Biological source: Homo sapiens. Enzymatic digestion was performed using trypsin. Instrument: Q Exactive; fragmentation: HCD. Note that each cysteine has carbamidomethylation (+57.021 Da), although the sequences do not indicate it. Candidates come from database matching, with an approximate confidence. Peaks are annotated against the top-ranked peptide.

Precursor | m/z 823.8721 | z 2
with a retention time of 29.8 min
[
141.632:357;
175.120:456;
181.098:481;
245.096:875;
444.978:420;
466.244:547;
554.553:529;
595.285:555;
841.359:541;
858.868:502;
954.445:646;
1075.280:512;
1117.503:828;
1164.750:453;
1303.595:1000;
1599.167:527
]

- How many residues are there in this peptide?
  It contains 13 residues.

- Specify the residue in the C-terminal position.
  R = arginine.

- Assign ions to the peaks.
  {"y1 +R": 175.120, "y4 +FGS": 466.244, "y5 +E": 595.285, "y7 +MD": 841.359, "y8 +I": 954.445, "y9 +Y": 1117.503, "y10 +W": 1303.595, "b2 +M(ox)P": 245.096, "b2-CH4SO": 181.098}

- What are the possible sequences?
  M(ox)PVWYIMDEFGSR (prob. 0.99)

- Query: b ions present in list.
  b2.